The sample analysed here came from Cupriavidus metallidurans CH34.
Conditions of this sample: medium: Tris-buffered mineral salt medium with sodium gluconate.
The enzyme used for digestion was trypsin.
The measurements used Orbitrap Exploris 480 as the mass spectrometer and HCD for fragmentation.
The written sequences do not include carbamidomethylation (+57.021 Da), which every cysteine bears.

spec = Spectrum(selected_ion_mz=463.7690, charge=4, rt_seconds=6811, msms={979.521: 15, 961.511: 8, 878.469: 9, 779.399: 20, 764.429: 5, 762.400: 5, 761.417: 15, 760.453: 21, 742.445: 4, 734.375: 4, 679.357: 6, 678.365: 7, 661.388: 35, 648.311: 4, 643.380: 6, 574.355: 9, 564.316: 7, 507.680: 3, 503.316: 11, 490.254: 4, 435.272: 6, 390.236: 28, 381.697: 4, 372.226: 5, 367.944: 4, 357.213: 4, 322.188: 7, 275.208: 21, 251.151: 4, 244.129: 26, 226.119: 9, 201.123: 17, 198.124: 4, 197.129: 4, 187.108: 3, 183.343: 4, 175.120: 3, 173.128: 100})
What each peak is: 173.13 a2, 187.11 y3-NH3(2+), 201.12 b2, 244.13 int(N[+0.9840]K), 251.15 int(HL), 275.21 y2, 322.19 y6-H2O(2+), 357.21 int(LN[+0.9840]K), 372.23 y3-H2O, 390.24 y3, 435.27 int(LAHL), 503.32 y4, 574.36 y5, 643.38 y6-H2O, 661.39 y6, 742.45 y7-H2O, 760.45 y7, 761.42 y14-NH3(2+), 764.43 b7, 878.47 b8, 961.51 b9-H2O, 979.52 b9
Peptide: TVLAHLENTIVSALN[+0.9840]KK
ID confidence: probable
Theoretical neutral mass: 1851.0466 Da
Explained intensity: 79%
Cleavages seen: 10 of 16
From protein: Histone-like DNA-binding protein (Rmet_4742, Q1LE22)
Organism: Cupriavidus metallidurans
Measured neutral mass: 1851.047 Da